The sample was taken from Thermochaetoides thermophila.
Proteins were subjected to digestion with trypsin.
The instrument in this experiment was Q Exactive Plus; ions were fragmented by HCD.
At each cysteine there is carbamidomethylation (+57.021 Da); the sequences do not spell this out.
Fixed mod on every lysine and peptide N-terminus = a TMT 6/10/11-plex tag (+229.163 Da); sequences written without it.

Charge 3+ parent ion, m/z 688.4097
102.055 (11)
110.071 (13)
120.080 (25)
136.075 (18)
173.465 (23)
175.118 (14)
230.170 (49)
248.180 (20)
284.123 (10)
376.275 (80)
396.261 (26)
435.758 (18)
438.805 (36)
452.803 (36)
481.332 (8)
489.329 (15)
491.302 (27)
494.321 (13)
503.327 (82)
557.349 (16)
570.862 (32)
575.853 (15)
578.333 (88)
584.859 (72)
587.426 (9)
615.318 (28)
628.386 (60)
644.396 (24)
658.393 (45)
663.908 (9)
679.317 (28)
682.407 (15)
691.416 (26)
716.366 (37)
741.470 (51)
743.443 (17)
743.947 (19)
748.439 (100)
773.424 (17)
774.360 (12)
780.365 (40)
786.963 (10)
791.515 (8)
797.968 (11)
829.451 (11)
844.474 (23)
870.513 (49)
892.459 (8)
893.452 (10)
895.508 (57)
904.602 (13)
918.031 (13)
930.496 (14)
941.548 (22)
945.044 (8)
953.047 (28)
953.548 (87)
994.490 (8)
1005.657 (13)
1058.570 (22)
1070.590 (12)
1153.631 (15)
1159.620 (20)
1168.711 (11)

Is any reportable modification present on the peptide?
No, none.

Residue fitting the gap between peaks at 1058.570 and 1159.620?
The distance between the peaks is 101.050, which fits the residue mass of threonine (T), 101.048.

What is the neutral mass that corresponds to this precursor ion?
2062.207 Da [(m/z − 1.00728) × 3].

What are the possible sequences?
KFGITYFGLSDK - very high, 99%

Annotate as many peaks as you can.
748.439 → y5
578.333 → y3
503.327 → b5^2
376.275 → y1
584.859 → b6^2
895.508 → y6
230.170 → tag ion
658.393 → b7^2
452.803 → b4^2
491.302 → y2
691.416 → y4
396.261 → b3^2
120.080 → Imm-F
844.474 → b11^2
1058.570 → y7
1159.620 → y8
743.947 → b9^2 M+1
136.075 → Imm-Y
743.443 → b9^2
682.407 → parent-H2O^3
575.853 → b6-H2O^2
904.602 → b4
494.321 → b5-H2O^2
1168.711 → b6
786.963 → b10^2
587.426 → b1
791.515 → b3

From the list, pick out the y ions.
y1, y2, y3, y4, y5, y6, y7 and y8.

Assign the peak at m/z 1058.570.
The peak at m/z 1058.570 is the ion y7, which here means the last 7 residues (YFGLSDK), charge 1+.

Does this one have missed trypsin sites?
1 left uncut: after K1.

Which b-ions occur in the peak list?
b1, b3, b4, b5, b6, b7, b9, b10 and b11.